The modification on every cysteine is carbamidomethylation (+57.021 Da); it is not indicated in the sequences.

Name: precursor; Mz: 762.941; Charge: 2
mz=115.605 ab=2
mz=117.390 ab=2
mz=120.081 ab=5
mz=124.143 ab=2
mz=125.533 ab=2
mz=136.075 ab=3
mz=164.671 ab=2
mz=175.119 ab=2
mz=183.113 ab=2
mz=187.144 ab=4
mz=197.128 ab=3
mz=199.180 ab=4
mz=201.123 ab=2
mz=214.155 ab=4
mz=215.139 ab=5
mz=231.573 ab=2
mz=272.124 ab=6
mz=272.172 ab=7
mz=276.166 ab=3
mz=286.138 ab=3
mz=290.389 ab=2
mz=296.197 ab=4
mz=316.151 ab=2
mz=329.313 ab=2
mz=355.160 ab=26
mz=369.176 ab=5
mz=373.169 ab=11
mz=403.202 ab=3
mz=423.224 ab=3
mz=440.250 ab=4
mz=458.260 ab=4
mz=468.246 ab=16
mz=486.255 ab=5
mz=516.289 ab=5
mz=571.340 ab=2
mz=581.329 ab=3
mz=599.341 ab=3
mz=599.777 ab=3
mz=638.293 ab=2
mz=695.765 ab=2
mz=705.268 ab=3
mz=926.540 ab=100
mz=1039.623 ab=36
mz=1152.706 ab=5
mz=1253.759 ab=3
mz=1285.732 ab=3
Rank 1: GDVTILPTLVINNR [uncertain]; alternatively GDVTILPTIVINNR [uncertain]
The I/L forms fit the peaks equally well.
Precursor neutral mass: 1523.867 Da
Peak assignments for the leading candidate: 926.54 y8 | 1039.62 y9 | 355.16 b4-H2O | 468.25 b5-H2O | 373.17 b4 | 272.12 b3 | 486.26 b5 | 516.29 y4 | 1152.71 y10 | 215.14 internal TI | 458.26 a5 | 187.14 internal TI-CO | 1253.76 y11 | 403.20 y3 | 197.13 internal TI-H2O | 581.33 b6-H2O | 599.34 b6 | 183.11 internal VT-H2O | 175.12 y1 | 316.15 internal DVT | 201.12 internal VT | 571.34 a6

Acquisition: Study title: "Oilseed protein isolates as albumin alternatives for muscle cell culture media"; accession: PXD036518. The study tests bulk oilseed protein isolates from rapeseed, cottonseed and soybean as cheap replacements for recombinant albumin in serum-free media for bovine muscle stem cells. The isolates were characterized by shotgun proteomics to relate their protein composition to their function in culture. Digestion protease: trypsin. Note that the data were acquired on Orbitrap Exploris 480 with HCD fragmentation.